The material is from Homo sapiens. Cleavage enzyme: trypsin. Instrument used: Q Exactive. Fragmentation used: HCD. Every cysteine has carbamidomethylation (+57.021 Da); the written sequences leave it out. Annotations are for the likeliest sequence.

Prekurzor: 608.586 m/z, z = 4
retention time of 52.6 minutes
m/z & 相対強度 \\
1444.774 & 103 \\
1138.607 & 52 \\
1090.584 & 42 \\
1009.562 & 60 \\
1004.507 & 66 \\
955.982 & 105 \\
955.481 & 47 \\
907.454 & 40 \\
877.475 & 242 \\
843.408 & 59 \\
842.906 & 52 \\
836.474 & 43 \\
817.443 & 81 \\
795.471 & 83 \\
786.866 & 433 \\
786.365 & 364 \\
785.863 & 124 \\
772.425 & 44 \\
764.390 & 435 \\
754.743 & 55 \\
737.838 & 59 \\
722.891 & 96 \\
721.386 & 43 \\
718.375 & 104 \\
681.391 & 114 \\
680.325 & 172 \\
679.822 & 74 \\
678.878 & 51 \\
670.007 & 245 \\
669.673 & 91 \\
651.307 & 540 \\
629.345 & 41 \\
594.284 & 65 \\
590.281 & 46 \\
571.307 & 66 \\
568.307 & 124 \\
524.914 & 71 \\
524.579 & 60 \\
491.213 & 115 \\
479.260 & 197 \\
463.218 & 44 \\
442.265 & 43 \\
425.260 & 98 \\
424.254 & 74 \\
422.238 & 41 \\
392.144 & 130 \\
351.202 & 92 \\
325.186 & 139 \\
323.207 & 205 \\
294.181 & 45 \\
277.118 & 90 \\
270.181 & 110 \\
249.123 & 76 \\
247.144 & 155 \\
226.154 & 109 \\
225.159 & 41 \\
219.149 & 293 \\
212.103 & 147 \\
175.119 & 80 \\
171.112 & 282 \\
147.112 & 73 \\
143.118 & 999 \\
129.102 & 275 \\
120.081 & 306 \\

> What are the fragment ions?
120.081 F immonium, 129.102 y1-H2O, 143.118 a2, 147.112 y1, 171.112 b2, 219.149 int(VF-CO), 226.154 int(PK), 247.144 int(VF), 249.123 int(FE-CO), 270.181 b3, 277.118 int(FE), 294.181 y2, 351.202 y3, 392.144 int(FED), 422.238 y4, 442.265 int(DVKV), 479.260 y5, 491.213 int(VFED), 568.307 int(PKENV), 594.284 y6, 629.345 y18^3, 651.307 y7, 681.391 int(PKENVL), 721.386 y20^3, 722.891 y14^2, 764.390 y8, 772.425 y15^2, 836.474 y16^2, 877.475 y9, 1090.584 y11, 1444.774 y14

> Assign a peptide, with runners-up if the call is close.
1. GIVFEDVKVPKENVLIGDGAGFK (confidence 99%)

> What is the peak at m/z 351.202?
The ion at m/z 351.202 is y3, corresponding to the last 3 residues (GFK), charge 1+.

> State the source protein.
Medium-chain specific acyl-CoA dehydrogenase, mitochondrial (ACADM, P11310), residues 249 to 271.